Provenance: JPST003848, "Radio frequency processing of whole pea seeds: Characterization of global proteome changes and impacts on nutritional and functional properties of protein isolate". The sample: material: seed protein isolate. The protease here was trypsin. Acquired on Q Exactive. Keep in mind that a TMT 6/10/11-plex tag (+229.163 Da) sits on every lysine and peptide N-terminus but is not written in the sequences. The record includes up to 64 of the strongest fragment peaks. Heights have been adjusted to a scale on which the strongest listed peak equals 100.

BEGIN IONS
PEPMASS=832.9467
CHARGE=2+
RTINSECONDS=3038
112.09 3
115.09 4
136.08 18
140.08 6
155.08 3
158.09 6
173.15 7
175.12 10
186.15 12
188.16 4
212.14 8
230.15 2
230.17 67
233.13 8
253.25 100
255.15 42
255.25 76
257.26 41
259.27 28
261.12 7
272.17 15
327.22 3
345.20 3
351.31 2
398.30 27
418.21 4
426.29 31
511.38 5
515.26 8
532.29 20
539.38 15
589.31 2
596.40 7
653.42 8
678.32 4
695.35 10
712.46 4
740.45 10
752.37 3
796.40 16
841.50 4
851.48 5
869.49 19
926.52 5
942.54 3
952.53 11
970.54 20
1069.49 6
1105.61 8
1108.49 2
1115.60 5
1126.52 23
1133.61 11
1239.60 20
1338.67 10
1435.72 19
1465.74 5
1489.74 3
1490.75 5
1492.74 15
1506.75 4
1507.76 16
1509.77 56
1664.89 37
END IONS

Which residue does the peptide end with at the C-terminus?
That is arginine (R).

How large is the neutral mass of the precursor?
Applying (m/z − 1.00728) × 2 yields 1663.879 Da.

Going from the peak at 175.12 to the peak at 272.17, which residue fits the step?
It works out to 97.05, which fits proline (P) (residue mass 97.05).

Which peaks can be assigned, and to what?
175.12 = y1 +R, 272.17 = y2 +P, 532.29 = y4 +PY, 695.35 = y5 +Y, 796.40 = y6 +T, 1069.49 = y9 +GSE, 1126.52 = y10 +G, 1239.60 = y11 +L, 1338.67 = y12 +V, 327.22 = b1 +P, 426.29 = b2 +V, 539.38 = b3 +L, 596.40 = b4 +G, 653.42 = b5 +G, 740.45 = b6 +S, 869.49 = b7 +E, 970.54 = b8 +T, 1133.61 = b9 +Y, 158.09 = y1-NH3, 255.15 = y2-NH3, 418.21 = y3-NH3, 515.26 = y4-NH3, 678.32 = y5-NH3, 851.48 = b7-H2O, 952.53 = b8-H2O, 1115.60 = b9-H2O, 398.30 = a2, 511.38 = a3, 712.46 = a6, 841.50 = a7, 942.54 = a8, 1105.61 = a9, 1664.89 = prec, 233.13 = int. YP-CO, 261.12 = int. YP, 112.09 = R-NH3 immonium, 136.08 = Y immonium, 230.17 = whole tag

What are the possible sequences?
* PVLGGSETYPYPR (99%)

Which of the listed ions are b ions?
b1, b2, b3, b4, b5, b6, b7, b8 and b9.

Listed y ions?
y1, y2, y4, y5, y6, y9, y10, y11 and y12.

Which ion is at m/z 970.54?
The m/z 970.54 peak is b8, meaning the first 8 residues (PVLGGSET), charge 1+.